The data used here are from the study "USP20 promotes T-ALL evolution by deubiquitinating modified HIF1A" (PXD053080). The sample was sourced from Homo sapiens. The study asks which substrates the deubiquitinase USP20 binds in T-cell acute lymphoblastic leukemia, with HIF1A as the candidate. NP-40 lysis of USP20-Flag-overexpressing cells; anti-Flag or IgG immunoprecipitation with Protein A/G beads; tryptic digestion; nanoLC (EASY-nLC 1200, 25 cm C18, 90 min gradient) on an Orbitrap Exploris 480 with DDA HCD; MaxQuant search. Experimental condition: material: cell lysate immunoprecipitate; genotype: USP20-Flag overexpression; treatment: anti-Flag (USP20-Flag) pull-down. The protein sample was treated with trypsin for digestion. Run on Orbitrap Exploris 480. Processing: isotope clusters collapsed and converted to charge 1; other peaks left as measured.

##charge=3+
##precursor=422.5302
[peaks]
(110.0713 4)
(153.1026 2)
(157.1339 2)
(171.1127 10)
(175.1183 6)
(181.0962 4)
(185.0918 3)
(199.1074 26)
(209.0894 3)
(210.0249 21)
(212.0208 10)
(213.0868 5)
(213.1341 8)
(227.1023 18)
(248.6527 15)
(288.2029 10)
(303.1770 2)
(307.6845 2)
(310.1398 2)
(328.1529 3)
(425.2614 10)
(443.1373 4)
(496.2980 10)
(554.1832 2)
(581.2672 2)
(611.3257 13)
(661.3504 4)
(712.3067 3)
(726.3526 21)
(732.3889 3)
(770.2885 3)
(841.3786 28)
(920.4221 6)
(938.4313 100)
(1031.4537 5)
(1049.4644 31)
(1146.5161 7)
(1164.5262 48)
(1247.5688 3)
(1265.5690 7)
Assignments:
175.1183	y1+ +R
288.2029	y2+ +L
425.2614	y3+ +H
213.1341	y3++
496.2980	y4+ +A
248.6527	y4++
611.3257	y5+ +D
726.3526	y6+ +N[+0.9840]
841.3786	y7+ +D
938.4313	y8+ +P
1164.5262	y10+ +PE
199.1074	b2+ +TP
328.1529	b3+ +E
770.2885	b7+
920.4221	y8-H2O+
1049.4644	y9-H2O+
1146.5161	y10-H2O+
181.0962	b2-H2O+
310.1398	b3-H2O+
171.1127	a2+
1265.5690	prec+
185.0918	int. PD-CO
213.0868	int. PD
227.1023	int. PE
443.1373	int. PDN[+0.9840]D
110.0713	imm(H)
Peptide call: TPEPDN[+0.9840]DAHLR
ID confidence: secure, 99%
Other candidates: n/a
Modified residues: deamidation on N6; Chemical formula: C52H80N16O21; Theoretical neutral mass: 1264.5684 Da; Mass error: +0.3 ppm; Share of listed intensity explained: 86%; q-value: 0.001; From protein: Ubiquitin carboxyl-terminal hydrolase 20 (USP20, Q9Y2K6); Residues: 377-387; Organism: Homo sapiens; Observed mass: 1264.569 Da; Order taken from the database: none